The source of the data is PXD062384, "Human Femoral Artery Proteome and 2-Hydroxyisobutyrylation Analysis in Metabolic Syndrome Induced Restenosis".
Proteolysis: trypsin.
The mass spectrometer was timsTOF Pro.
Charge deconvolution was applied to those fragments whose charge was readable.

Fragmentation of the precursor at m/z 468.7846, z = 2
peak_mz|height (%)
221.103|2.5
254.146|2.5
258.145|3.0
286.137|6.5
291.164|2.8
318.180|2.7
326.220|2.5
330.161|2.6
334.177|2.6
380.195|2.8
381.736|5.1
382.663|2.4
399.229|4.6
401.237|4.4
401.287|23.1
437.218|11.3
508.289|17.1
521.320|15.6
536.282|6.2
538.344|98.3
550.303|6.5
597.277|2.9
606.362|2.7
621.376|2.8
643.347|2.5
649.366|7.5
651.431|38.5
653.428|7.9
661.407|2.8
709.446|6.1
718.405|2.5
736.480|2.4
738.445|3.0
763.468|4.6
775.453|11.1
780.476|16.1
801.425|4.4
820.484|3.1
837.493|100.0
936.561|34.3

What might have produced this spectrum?
- VGEIHLLR, probability 99%

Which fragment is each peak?
a3+	258.15
b3+	286.14
y5++	326.22
internal EIH	380.20
b7++	381.74
b4+	399.23
y3+	401.29
a5+	508.29
y4-NH3+	521.32
b5+	536.28
y4+	538.34
a6+	621.38
b6+	649.37
y5+	651.43
y6+	780.48
y7+	837.49
precursor+	936.56